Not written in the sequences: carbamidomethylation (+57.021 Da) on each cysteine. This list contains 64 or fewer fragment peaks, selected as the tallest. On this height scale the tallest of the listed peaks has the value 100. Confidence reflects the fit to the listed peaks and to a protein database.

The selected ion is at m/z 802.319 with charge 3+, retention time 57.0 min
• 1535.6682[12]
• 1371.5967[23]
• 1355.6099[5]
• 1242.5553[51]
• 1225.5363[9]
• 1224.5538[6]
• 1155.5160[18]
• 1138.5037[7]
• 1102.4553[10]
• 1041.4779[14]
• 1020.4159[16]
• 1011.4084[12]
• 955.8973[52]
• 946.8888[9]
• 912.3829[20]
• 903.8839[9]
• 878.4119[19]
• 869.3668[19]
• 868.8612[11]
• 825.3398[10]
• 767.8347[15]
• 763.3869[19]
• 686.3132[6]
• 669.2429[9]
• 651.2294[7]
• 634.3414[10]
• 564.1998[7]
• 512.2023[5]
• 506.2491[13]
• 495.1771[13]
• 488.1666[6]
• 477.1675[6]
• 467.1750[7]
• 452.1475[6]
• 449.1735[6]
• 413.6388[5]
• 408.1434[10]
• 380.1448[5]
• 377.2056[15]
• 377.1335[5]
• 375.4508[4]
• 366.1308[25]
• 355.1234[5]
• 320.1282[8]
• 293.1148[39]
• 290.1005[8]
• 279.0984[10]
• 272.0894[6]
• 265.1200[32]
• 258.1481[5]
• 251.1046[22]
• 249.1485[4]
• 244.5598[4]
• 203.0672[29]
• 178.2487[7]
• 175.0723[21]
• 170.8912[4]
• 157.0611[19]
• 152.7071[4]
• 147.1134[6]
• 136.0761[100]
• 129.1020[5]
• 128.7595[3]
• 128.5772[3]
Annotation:
147.1134 y(1) +K
377.2056 y(3) +TE
506.2491 y(4) +E
634.3414 y(5) +K
763.3869 y(6) +E
878.4119 y(7) +D
1041.4779 y(8) +Y
1155.5160 y(9) +N
1242.5553 y(10) +S
1371.5967 y(11) +E
767.8347 y(12) 2+ +Y
825.3398 y(13) 2+ +D
868.8612 y(14) 2+ +S
912.3829 y(15) 2+ +S
955.8973 y(16) 2+ +S
1020.4159 y(17) 2+ +E
203.0672 b(2) +SD
366.1308 b(3) +Y
495.1771 b(4) +E
669.2429 b(6) +SS
129.1020 y(1)-H2O
258.1481 y(2)-H2O
1138.5037 y(9)-NH3
1224.5538 y(10)-H2O
1225.5363 y(10)-NH3
946.8888 y(16)-H2O 2+
1011.4084 y(17)-H2O 2+
477.1675 b(4)-H2O
564.1998 b(5)-H2O
651.2294 b(6)-H2O
175.0723 a(2)
251.1046 int. DY-CO
265.1200 int. YE-CO
272.0894 int. SSD-H2O
279.0984 int. DY
290.1005 int. SSD
293.1148 int. YE
377.1335 int. SSSD
380.1448 int. YES
408.1434 int. DYE
136.0761 immonium Y
869.3668 y(14) 2+ isotope
Peptide: SDYESSSDYESNYDEKETEK
P(correct): 99%
Intensity explained: 84%
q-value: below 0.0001
Measured neutral mass: 2403.935 Da
Stretches of unproven order: S1-D2, T18-E19

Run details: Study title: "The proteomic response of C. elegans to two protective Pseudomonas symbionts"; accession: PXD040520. The sample originates from Caenorhabditis elegans. Conditions of this sample: material: whole body; genotype: wild type; treatment: Pseudomonas lurida MYb11; time: 12 h post L4 (young adult); medium: peptone-free medium plates. Digestion: trypsin. Spectra were recorded on Orbitrap Fusion Lumos using HCD fragmentation.